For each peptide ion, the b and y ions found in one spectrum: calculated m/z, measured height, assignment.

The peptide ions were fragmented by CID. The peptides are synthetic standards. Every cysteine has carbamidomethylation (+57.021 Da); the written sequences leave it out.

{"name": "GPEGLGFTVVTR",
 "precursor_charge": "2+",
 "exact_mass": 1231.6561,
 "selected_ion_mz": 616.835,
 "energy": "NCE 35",
 "mz_values": [175.12, 276.17, 284.12, 341.15, 361.71, 375.24, 390.22, 446.77, 454.23, 474.30, 475.28, 511.25, 539.80, 575.35, 588.32, 658.32, 722.42, 759.37, 779.44, 858.44, 892.53, 949.55, 957.50, 1058.55, 1078.59],
 "intensity_values": [1, 6, 12, 3, 1, 11, 1, 1, 25, 10, 2, 9, 1, 26, 4, 5, 29, 3, 100, 4, 14, 30, 4, 2, 7],
 "ann": ["y1", "y2", "b3", "b4", "y6^2", "y3", "y7^2", "y8^2", "b5", "y4", "y9^2", "b6", "y10^2", "y5", "y11^2", "b7", "y6", "b8", "y7", "b9", "y8", "y9", "b10", "b11", "y10"]}

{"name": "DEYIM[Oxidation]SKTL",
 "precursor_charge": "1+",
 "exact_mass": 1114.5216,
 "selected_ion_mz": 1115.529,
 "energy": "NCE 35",
 "mz_values": [361.24, 408.14, 448.28, 521.22, 595.31, 668.26, 708.40, 755.29, 871.46, 883.39, 984.43, 1000.50],
 "intensity_values": [4, 18, 10, 19, 22, 31, 15, 28, 22, 26, 100, 27],
 "ann": ["y3", "b3", "y4", "b4", "y5", "b5", "y6", "b6", "y7", "b7", "b8", "y8"]}

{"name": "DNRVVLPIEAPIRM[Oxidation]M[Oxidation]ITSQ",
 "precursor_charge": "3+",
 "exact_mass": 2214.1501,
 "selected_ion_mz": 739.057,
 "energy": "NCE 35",
 "mz_values": [230.08, 234.11, 243.13, 335.16, 349.20, 386.18, 397.73, 448.24, 449.71, 454.27, 485.25, 506.25, 518.79, 554.31, 554.78, 584.32, 590.30, 595.28, 602.84, 654.82, 659.38, 697.40, 711.36, 742.31, 759.89, 794.45, 810.95, 816.43, 865.96, 884.47, 898.41, 907.54, 915.50, 941.01, 991.53, 993.55, 1011.50, 1035.05, 1050.57, 1107.62, 1108.55, 1179.59, 1204.67, 1308.63, 1317.75, 1421.71],
 "intensity_values": [1, 6, 1, 6, 1, 1, 2, 2, 1, 1, 1, 1, 6, 31, 31, 3, 10, 2, 5, 5, 7, 10, 10, 1, 6, 2, 5, 5, 1, 11, 7, 3, 2, 73, 100, 5, 2, 80, 1, 8, 13, 1, 1, 1, 1, 1],
 "ann": ["b2", "y2", "b4^2", "y3", "b6^2", "b3", "b7^2", "y4", "y7^2", "b8^2", "b4", "y8^2", "b9^2", "b10^2", "y9^2", "b5", "y10^2", "y5", "b11^2", "y11^2", "b12^2", "b6", "y12^2", "y6", "y13^2", "b7", "b14^2", "y14^2", "y15^2", "b15^2", "y7", "b8", "y16^2", "b16^2", "b17^2", "y17^2", "y8", "b18^2", "y18^2", "b10", "y9", "y10", "b11", "y11", "b12", "y12"]}

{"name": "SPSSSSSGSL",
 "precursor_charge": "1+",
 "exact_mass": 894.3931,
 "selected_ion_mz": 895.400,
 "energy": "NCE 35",
 "mz_values": [272.12, 276.16, 359.16, 363.19, 446.19, 450.22, 533.22, 537.25, 620.25, 624.28, 677.27, 711.32, 764.31, 808.37],
 "intensity_values": [4, 3, 13, 7, 29, 20, 26, 55, 21, 100, 35, 92, 84, 33],
 "ann": ["b3", "y3", "b4", "y4", "b5", "y5", "b6", "y6", "b7", "y7", "b8", "y8", "b9", "y9"]}

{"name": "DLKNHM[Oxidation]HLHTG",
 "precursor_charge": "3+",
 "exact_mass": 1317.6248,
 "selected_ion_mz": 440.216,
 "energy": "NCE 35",
 "mz_values": [177.09, 179.11, 214.12, 229.12, 236.13, 314.15, 356.17, 357.21, 378.18, 424.70, 427.23, 471.26, 481.72, 503.25, 545.76, 564.29, 571.78, 602.31, 608.32, 622.30, 711.32, 755.35, 892.41, 962.43],
 "intensity_values": [3, 1, 2, 11, 4, 6, 12, 15, 11, 100, 21, 5, 12, 12, 79, 11, 22, 50, 5, 49, 1, 1, 1, 1],
 "ann": ["y2", "b3^2", "y4^2", "b2", "b4^2", "y3", "y6^2", "b3", "b6^2", "y7^2", "y4", "b4", "y8^2", "b8^2", "y9^2", "y5", "b9^2", "y10^2", "b5", "b10^2", "y6", "b6", "b7", "y8"]}

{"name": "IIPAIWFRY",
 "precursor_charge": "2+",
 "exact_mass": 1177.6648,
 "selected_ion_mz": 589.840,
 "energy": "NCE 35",
 "mz_values": [182.08, 227.18, 324.23, 338.18, 392.71, 395.27, 476.76, 485.25, 499.30, 508.35, 533.30, 671.33, 694.43, 784.41, 841.50, 855.45, 952.50, 997.60, 1065.59],
 "intensity_values": [1, 5, 1, 1, 1, 1, 100, 2, 4, 3, 1, 4, 1, 1, 1, 1, 19, 1, 1],
 "ann": ["y1", "b2", "b3", "y2", "y5^2", "b4", "y7^2", "y3", "b8^2", "b5", "y8^2", "y4", "b6", "y5", "b7", "y6", "y7", "b8", "y8"]}

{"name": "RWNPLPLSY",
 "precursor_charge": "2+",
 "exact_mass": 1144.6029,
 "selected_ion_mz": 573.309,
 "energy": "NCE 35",
 "mz_values": [182.08, 269.11, 277.65, 334.19, 343.19, 382.71, 439.26, 457.23, 479.25, 482.77, 554.28, 592.33, 667.37, 689.39, 764.42, 803.43, 877.50, 964.54],
 "intensity_values": [5, 13, 1, 1, 1, 3, 4, 11, 87, 21, 1, 1, 100, 10, 1, 1, 20, 14],
 "ann": ["y1", "y2", "b4^2", "b5^2", "b2", "b6^2", "b7^2", "b3", "y4", "b8^2", "b4", "y5", "b5", "y6", "b6", "y7", "b7", "b8"]}

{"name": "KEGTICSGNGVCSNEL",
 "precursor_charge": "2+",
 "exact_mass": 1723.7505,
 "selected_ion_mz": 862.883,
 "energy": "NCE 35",
 "mz_values": [258.14, 261.14, 315.17, 375.19, 416.21, 417.19, 462.22, 474.22, 502.73, 529.30, 552.26, 622.25, 632.28, 675.79, 689.33, 721.32, 732.81, 776.36, 778.34, 797.34, 833.38, 892.38, 947.43, 949.40, 1004.45, 1036.44, 1103.52, 1196.47, 1263.55, 1309.55, 1350.58, 1410.60, 1464.62, 1467.62, 1593.66, 1596.66],
 "intensity_values": [1, 1, 1, 2, 3, 1, 5, 4, 1, 21, 1, 29, 1, 1, 25, 4, 17, 15, 10, 100, 7, 4, 19, 14, 6, 19, 81, 33, 28, 7, 10, 1, 5, 6, 1, 1],
 "ann": ["b2", "y2", "b3", "y3", "b4", "b8^2", "y4", "b9^2", "b10^2", "b5", "b11^2", "y5", "b12^2", "b13^2", "b6", "y6", "b14^2", "b7", "y7", "b15^2", "b8", "y8", "b9", "y9", "b10", "y10", "b11", "y11", "b12", "y12", "b13", "y13", "b14", "y14", "b15", "y15"]}

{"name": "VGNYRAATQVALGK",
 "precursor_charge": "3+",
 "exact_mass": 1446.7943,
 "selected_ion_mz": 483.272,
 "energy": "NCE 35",
 "mz_values": [136.07, 147.11, 157.10, 159.11, 204.13, 244.17, 271.14, 295.66, 308.19, 317.22, 331.17, 366.69, 388.26, 394.24, 417.22, 429.76, 434.20, 481.25, 487.32, 507.81, 530.78, 566.30, 589.34, 590.30, 615.38, 622.84, 646.36, 651.35, 661.34, 674.87, 716.43, 732.38, 787.47, 833.43, 858.50, 961.48, 1014.61, 1060.55, 1131.59],
 "intensity_values": [1, 1, 6, 1, 5, 5, 3, 3, 1, 9, 1, 2, 25, 4, 7, 7, 4, 1, 17, 13, 7, 8, 27, 19, 16, 2, 89, 6, 3, 100, 14, 9, 2, 3, 2, 3, 1, 1, 1],
 "ann": ["Y immonium", "y1", "b2", "y3^2", "y2", "y5^2", "b3", "b5^2", "y6^2", "y3", "b6^2", "b7^2", "y4", "y8^2", "b8^2", "y9^2", "b4", "b9^2", "y5", "y10^2", "b10^2", "b11^2", "y11^2", "b5", "y6", "b12^2", "y12^2", "b13^2", "b6", "y13^2", "y7", "b7", "y8", "b8", "y9", "b9", "y10", "b10", "b11"]}

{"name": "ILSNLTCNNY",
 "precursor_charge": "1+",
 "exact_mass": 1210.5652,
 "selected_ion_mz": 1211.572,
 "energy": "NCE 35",
 "mz_values": [410.17, 428.25, 541.33, 570.20, 642.38, 671.25, 784.33, 802.41, 898.37, 916.46, 985.40, 1030.50, 1098.49],
 "intensity_values": [2, 8, 10, 22, 9, 65, 40, 19, 40, 39, 65, 100, 3],
 "ann": ["y3", "b4", "b5", "y4", "b6", "y5", "y6", "b7", "y7", "b8", "y8", "b9", "y9"]}

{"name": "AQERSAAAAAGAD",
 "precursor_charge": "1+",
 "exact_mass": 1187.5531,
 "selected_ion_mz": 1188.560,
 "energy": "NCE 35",
 "mz_values": [485.25, 546.25, 572.28, 617.29, 643.32, 704.32, 714.35, 785.39, 856.43, 860.42, 927.46, 984.49, 989.46, 1055.52, 1117.52],
 "intensity_values": [12, 1, 6, 2, 5, 1, 12, 15, 14, 86, 17, 18, 16, 100, 1],
 "ann": ["b4", "y7", "b5", "y8", "b6", "y9", "b7", "b8", "b9", "y10", "b10", "b11", "y11", "b12", "y12"]}

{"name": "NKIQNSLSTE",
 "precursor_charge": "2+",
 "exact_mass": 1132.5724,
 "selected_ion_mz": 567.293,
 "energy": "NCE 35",
 "mz_values": [243.15, 249.11, 336.14, 343.19, 356.23, 399.73, 443.24, 449.22, 484.29, 493.77, 510.27, 536.26, 598.33, 650.30, 685.36, 778.36, 798.45, 885.48, 891.44, 986.53, 1019.54],
 "intensity_values": [28, 35, 35, 1, 31, 6, 5, 18, 100, 42, 4, 43, 28, 62, 18, 32, 98, 52, 72, 30, 1],
 "ann": ["b2", "y2", "y3", "b6^2", "b3", "b7^2", "b8^2", "y4", "b4", "b9^2", "y9^2", "y5", "b5", "y6", "b6", "y7", "b7", "b8", "y8", "b9", "y9"]}

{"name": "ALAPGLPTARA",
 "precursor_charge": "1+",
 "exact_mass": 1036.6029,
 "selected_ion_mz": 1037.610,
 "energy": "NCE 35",
 "mz_values": [317.19, 410.24, 418.24, 515.29, 523.32, 620.38, 628.38, 685.40, 782.45, 792.46, 853.49, 948.56, 966.57],
 "intensity_values": [1, 1, 1, 6, 3, 1, 5, 1, 17, 4, 6, 14, 100],
 "ann": ["y3", "b5", "y4", "y5", "b6", "b7", "y6", "y7", "y8", "b9", "y9", "b10", "y10"]}